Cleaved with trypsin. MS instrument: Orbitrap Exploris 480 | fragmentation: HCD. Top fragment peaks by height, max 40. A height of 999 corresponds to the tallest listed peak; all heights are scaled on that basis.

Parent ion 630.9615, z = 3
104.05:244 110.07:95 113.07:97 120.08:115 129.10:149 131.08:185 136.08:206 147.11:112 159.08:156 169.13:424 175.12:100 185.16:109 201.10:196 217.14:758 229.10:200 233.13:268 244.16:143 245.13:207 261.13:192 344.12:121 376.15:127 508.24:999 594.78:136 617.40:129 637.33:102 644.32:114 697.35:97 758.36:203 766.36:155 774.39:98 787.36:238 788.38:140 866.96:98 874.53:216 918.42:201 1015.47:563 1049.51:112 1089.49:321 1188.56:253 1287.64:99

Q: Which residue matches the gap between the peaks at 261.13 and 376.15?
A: The spacing comes out at 115.02. That corresponds to aspartate (D), residue mass 115.03.

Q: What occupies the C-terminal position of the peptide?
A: R = arginine.

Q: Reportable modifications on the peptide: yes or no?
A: Yes, modified as follows: oxidation on M1.

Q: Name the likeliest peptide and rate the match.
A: M(ox)LDPMVVGEEHYEVAR
Assignment confidence: strong, 90%
Lower-ranked matches: MLDPM(ox)VVGEEHYEVAR - very weak, 10%
Too few site-determining ions to place the modification firmly.

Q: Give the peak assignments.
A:
175.12	y1
637.33	y5
774.39	y6
1089.49	y9
1188.56	y10
594.78	y10^2+
1287.64	y11
644.32	y11^2+
758.36	y13^2+
261.13	b2
376.15	b3
233.13	a2
104.05	imm(M)
110.07	imm(H)
136.08	imm(Y)

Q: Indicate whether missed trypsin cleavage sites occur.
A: Missed sites: 0.